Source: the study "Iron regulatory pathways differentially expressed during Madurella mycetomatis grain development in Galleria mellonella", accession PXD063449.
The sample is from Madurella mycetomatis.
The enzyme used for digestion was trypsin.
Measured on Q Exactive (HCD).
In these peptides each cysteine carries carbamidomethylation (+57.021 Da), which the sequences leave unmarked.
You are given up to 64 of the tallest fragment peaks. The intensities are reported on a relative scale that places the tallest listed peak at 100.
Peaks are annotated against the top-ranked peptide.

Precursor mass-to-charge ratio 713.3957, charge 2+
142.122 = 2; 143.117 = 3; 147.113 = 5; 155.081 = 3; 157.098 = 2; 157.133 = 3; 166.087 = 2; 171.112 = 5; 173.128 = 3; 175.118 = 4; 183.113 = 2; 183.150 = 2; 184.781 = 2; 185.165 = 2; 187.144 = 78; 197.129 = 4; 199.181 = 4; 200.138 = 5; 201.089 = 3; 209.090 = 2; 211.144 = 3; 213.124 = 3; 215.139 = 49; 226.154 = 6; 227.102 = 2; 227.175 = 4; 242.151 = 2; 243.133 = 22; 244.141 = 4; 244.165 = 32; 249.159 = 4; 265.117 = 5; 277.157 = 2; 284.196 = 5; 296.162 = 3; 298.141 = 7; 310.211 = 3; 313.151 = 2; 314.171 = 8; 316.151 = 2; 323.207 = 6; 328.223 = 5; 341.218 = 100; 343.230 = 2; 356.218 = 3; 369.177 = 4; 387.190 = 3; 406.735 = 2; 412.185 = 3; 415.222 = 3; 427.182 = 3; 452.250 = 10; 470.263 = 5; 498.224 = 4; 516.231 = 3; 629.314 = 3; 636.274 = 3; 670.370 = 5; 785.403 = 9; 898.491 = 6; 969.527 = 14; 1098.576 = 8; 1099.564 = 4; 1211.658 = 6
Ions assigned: 341.22 (y3) | 187.14 (a2) | 215.14 (b2) | 244.17 (y2) | 243.13 (LE internal) | 969.53 (y9) | 452.25 (y4-H2O) | 785.40 (y7) | 314.17 (LEA internal) | 1098.58 (y10) | 298.14 (IDS-H2O internal) | 226.15 (y2-H2O) | 323.21 (y3-H2O) | 1211.66 (y11) | 898.49 (y8) | 147.11 (y1) | 470.26 (y4) | 328.22 (b3) | 670.37 (y6) | 227.18 (LL internal) | 197.13 (b2-H2O) | 199.18 (LL-CO internal) | 356.22 (LLE internal) | 201.09 (EA internal) | 310.21 (b3-H2O) | 296.16 (LEA-H2O internal) | 387.19 (AIDS internal) | 316.15 (IDS internal) | 227.10 (EP internal)
Best candidate: TLLEAIDSIEPPK
Probability correct: 99%
PTMs: none
Explained intensity: 79%
From protein: Elongation factor 1-alpha (A0A6B9ESN0)
Residues: 181-193